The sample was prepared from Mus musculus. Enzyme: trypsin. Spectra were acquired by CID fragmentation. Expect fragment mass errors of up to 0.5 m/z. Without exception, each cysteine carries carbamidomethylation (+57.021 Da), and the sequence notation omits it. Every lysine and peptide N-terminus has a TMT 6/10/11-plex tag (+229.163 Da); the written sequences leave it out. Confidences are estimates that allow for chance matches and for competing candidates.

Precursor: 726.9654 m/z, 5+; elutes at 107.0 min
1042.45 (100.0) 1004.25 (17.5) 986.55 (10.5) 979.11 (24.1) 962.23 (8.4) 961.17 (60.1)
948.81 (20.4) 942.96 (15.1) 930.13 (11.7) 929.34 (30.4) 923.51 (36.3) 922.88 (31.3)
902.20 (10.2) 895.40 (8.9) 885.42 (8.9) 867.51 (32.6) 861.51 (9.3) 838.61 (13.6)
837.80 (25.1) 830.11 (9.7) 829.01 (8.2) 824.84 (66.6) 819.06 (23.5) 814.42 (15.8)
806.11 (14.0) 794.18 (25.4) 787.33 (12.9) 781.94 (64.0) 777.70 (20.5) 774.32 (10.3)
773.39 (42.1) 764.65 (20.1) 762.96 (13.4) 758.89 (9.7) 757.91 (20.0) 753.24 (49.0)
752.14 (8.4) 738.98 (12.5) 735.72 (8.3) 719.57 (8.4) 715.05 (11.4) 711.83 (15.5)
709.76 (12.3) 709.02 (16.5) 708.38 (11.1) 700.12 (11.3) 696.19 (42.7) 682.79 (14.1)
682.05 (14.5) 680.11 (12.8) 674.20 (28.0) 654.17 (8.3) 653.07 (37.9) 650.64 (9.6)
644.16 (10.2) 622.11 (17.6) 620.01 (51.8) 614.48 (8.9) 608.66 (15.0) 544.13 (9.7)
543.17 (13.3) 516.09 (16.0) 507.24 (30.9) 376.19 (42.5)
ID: TLVMLDEQGEQLDRVEEGMNHINQDMK, confident, 99%
Mods: only the fixed ones
Calculated monoisotopic mass: 3629.7893 Da
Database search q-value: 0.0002
Protein match: Isoform 2 of Synaptosomal-associated protein 25 (Snap25, P60879-2)
Precursor neutral mass: 3629.791 Da
Order not shown by the fragments: T1-V3, D6-E7, G9-R14, E17-N23
Annotated peaks: 824.84 = y19^3+, 961.17 = b23^3+, 376.19 = y1, 773.39 = y11^2+, 867.51 = y20^3+, 507.24 = y2, 929.34 = b14^2+, 674.20 = b4, 979.11 = b15^2+, 622.11 = y3, 543.17 = b3, 787.33 = b5